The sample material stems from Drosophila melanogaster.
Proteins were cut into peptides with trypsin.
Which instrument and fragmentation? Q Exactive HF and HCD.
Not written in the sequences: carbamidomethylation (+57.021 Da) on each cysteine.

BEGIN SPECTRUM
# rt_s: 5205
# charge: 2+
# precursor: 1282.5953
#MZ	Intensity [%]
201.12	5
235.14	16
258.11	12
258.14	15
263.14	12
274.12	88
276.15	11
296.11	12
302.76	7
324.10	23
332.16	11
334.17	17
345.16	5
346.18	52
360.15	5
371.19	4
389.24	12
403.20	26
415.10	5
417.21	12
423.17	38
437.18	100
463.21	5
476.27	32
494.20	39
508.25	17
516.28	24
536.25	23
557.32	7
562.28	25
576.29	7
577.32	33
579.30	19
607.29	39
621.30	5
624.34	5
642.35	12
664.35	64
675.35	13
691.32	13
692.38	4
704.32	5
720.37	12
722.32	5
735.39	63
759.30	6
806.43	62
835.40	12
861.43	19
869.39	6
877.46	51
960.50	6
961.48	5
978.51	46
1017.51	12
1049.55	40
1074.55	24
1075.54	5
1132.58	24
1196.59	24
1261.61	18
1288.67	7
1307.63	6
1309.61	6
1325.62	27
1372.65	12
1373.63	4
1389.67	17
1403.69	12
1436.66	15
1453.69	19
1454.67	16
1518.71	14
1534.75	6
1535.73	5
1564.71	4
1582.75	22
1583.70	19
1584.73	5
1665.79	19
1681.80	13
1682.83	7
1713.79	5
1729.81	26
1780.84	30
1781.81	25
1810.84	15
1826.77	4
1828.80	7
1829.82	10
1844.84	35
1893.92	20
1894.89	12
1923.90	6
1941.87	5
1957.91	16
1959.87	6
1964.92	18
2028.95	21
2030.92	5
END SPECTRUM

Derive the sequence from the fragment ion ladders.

The neutral mass is 2563.176 Da for the 2+ precursor at m/z 1282.5953.

y series, C-terminal residue first, counted from water plus a proton (19.018):
y2 276.15: +257.13 = a gap that could be A + W, or E + K, or R + T
y3 389.24: +113.09 = L/I
y4 476.27: +87.03 = S
y5 577.32: +101.05 = T
y6 664.35: +87.03 = S
y7 735.39: +71.04 = A
y8 806.43: +71.04 = A
y9 877.46: +71.03 = A
y10 978.51: +101.05 = T
y11 1049.55: +71.04 = A
y12 1196.59: +147.04 = M(+15.99)
y13 1325.62: +129.03 = E
y14 1453.69: +128.07 = Q
y15 1582.75: +129.06 = E
y16 1729.81: +147.06 = F
y17 1844.84: +115.03 = D
y18 1957.91: +113.07 = L/I
y19 2028.95: +71.04 = A
From the final y ion to the whole peptide (MH+): 535.23 = unidentified residues

Start at 1.007 (a proton) and follow the b series from the N-terminus:
b2 274.12: +273.11 = a gap that could be C(+57.02) + L/I, or S + W
b3 437.18: +163.06 = Y
b4 536.25: +99.07 = V
b5 607.29: +71.04 = A
b6 720.37: +113.08 = L/I
b7 835.40: +115.03 = D
b 1829.82: +994.42 = unidentified residues

Combined: [273.11 Da]YVALDFEQEM[Oxidation]ATAAASTSL[257.13 Da]. These steps give only the mass of each gap. I and L are not distinguished.

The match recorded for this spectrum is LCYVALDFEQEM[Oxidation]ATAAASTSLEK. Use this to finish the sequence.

Gap 273.11 -> LC[Carbamidomethyl] (273.115)
Gap 257.13 -> EK (257.138)
The peptide's calculated mass is 2563.182 Da.

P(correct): 0.99
Peak labels: 276.15 y_2; 389.24 y_3; 476.27 y_4; 577.32 y_5; 664.35 y_6; 735.39 y_7; 806.43 y_8; 877.46 y_9; 978.51 y_10; 1049.55 y_11; 1196.59 y_12; 1325.62 y_13; 1453.69 y_14; 1582.75 y_15; 1729.81 y_16; 1844.84 y_17; 1957.91 y_18; 2028.95 y_19; 274.12 b_2; 437.18 b_3; 536.25 b_4; 607.29 b_5; 720.37 b_6; 835.40 b_7; 1829.82 b_16; 258.14 y_2-18; 960.50 y_10-18; 961.48 y_10-17; 1307.63 y_13-18; 1436.66 y_14-17; 1564.71 y_15-18; 1665.79 y_16-64; 1893.92 y_18-64; 579.30 a_5; 692.38 a_6; 201.12 int. SL; 235.14 int. YV-28; 258.11 int. EQ; 263.14 int. YV; 296.11 int. CY-28; 324.10 int. CY; 334.17 int. YVA; 423.17 int. CYV; 494.20 int. CYVA